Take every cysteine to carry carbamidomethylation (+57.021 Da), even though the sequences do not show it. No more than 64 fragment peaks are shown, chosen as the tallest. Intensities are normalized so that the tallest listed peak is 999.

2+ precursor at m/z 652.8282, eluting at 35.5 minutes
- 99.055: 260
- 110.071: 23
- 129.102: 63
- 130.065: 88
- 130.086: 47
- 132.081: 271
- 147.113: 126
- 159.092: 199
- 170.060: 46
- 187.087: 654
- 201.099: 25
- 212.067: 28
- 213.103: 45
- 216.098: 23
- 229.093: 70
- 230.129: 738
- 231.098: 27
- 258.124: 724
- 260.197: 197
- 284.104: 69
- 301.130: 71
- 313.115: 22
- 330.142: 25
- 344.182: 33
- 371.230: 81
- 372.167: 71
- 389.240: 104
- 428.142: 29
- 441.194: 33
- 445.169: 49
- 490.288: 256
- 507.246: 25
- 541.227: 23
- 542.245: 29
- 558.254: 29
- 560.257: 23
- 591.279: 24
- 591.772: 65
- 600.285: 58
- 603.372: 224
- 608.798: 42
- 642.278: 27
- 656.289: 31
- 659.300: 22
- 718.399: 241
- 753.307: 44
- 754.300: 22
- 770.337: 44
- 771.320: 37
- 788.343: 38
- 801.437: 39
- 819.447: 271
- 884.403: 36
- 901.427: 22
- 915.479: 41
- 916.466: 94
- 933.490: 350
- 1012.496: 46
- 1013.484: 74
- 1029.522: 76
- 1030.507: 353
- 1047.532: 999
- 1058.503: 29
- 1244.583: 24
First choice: AWNNTDLTELK (confident)
Modified residues: none
Chemical formula: C57H89N15O20
Precursor error: +0.8 ppm
Bonds covered: 9 of 10
Order not fixed by the main ion series: A1-W2
Annotation: {"129.10": "y1-H2O", "130.09": "y1-NH3", "147.11": "y1", "159.09": "immonium W", "201.10": "internal NN-CO", "216.10": "internal NT", "229.09": "internal NN", "230.13": "a2", "231.10": "internal TE", "258.12": "b2", "260.20": "y2", "301.13": "internal WN", "330.14": "internal NNT", "344.18": "internal LTE", "371.23": "y3-H2O", "372.17": "b3", "389.24": "y3", "445.17": "internal NNTD", "490.29": "y4", "603.37": "y5", "608.80": "y10-NH3++", "718.40": "y6", "801.44": "y7-H2O", "819.45": "y7", "915.48": "y8-H2O", "916.47": "y8-NH3", "933.49": "y8", "1029.52": "y9-H2O", "1030.51": "y9-NH3", "1047.53": "y9"}

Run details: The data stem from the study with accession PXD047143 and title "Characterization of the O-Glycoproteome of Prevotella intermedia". Sampled organism(s): Prevotella intermedia ATCC 25611 = DSM 20706. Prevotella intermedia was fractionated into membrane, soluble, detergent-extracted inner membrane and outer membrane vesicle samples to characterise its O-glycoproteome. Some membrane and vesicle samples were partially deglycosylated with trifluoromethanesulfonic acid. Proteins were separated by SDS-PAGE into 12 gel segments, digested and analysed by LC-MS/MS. Sample details: strain: ATCC 25611. Enzyme used for proteolysis: trypsin. The peptides were measured on Orbitrap Fusion Lumos.